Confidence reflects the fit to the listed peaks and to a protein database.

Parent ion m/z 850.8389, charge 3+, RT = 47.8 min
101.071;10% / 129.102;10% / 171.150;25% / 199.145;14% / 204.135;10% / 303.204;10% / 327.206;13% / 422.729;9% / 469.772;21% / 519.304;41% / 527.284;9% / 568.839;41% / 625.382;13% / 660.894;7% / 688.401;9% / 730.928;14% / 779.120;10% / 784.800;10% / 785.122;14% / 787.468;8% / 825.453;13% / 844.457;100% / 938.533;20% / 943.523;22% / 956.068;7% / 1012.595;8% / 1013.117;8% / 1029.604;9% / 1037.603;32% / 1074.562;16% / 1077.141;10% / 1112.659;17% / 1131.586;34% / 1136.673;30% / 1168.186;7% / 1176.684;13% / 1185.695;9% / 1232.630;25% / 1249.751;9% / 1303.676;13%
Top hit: VVQAEIENLKKLGVEIVTNAVVGK
Match probability: 90%
PTMs: none; Elemental formula: C114H200N30O35; Intensity explained: 28%; Protein match: Glutamate synthase (NADPH/NADH) small chain (SAMN02745219_02206, A0A1M6I5E3); Protein positions: 195-218; Measured neutral mass: 2549.495 Da
Assignments: 204.135 y2 | 303.204 y3 | 688.401 y7 | 787.468 y8 | 1029.604 y10 | 1185.695 y12 | 956.068 y18^2 | 1012.595 y19^2 | 1077.141 y20^2 | 1112.659 y21^2 | 1176.684 y22^2 | 199.145 b2 | 327.206 b3 | 527.284 b5 | 129.102 y1-18 | 1168.186 y22-17^2 | 171.150 a2 | 101.071 immonium Q

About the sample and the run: The analysed material came from Desulfofundulus sp. TPOSR. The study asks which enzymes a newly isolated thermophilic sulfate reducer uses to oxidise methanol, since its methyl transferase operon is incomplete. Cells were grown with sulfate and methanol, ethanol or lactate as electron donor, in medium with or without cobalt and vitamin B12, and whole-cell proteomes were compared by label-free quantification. Recorded for this sample: strain: TPOSR (DSM 110707); genome: GCF_011393055.1; material: cells; treatment: lactate (20 mM) as electron donor; time: mid-exponential phase. Protease: trypsin. MS instrument: Orbitrap Exploris 480 | fragmentation: HCD.